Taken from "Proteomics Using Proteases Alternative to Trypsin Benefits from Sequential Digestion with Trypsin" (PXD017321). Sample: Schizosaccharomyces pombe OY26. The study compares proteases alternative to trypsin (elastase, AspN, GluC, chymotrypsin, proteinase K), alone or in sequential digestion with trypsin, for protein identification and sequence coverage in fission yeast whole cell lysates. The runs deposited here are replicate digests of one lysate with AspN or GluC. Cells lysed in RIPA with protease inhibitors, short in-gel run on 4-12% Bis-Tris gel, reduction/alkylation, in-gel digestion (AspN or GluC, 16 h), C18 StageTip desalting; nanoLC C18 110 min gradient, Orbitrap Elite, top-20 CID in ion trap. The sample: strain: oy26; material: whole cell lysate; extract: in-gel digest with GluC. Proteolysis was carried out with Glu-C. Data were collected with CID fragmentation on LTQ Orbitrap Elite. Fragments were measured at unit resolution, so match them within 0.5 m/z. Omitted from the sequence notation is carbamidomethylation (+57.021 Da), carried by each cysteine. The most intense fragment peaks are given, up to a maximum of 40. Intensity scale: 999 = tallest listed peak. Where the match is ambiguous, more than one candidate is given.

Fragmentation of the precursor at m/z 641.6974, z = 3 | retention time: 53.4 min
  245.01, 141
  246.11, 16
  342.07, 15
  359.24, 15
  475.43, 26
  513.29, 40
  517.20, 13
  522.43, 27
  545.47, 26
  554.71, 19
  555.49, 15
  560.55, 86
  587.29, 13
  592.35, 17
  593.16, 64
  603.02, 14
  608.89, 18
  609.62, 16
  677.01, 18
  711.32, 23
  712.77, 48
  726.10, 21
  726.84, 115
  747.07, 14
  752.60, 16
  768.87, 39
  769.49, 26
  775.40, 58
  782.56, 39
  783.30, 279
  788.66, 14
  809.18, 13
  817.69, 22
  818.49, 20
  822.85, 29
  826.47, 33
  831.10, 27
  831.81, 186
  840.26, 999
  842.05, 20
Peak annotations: {"840.26": "b16++", "783.30": "b15++", "831.81": "b16-NH3++", "245.01": "y2+", "726.84": "b14++", "560.55": "b16+++", "831.10": "b16-H2O++", "711.32": "b7+"}
Candidate peptides:
  GERLVGVSAKRQAVINPE (0.90)
Mass error: +0.3 ppm
Share of listed intensity explained: 70%
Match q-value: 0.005
Protein match: Iron-sulfur cluster biogenesis chaperone, mitochondrial (ssc1, P22774)
Taxon: Schizosaccharomyces pombe
Termini: one end was not made by the enzyme
Order not shown by the fragments: G1-V7, S8-V14, P17-E18